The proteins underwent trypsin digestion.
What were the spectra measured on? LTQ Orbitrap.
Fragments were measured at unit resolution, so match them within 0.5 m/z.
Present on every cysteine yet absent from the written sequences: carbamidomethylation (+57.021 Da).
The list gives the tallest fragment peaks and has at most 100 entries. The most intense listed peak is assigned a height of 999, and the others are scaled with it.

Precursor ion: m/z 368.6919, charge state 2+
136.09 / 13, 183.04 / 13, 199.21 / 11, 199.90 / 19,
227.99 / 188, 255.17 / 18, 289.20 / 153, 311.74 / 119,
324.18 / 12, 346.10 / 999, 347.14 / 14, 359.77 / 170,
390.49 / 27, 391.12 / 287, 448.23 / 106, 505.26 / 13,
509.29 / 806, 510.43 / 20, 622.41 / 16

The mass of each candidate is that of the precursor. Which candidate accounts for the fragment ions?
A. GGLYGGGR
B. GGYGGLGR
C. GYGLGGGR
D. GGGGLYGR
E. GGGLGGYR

Result: A, GGLYGGGR. Matched b and y ions by option: 10 for A, 3 for B, 5 for C, 3 for D and 2 for E.

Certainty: 0.99
Annotation: [(136.09, "Y immonium"), (227.99, "b3"), (289.20, "y3"), (311.74, "y6++"), (346.10, "y4"), (359.77, "prec-H2O++"), (391.12, "b4"), (448.23, "b5"), (505.26, "b6"), (509.29, "y5"), (510.43, "y5 iso1")]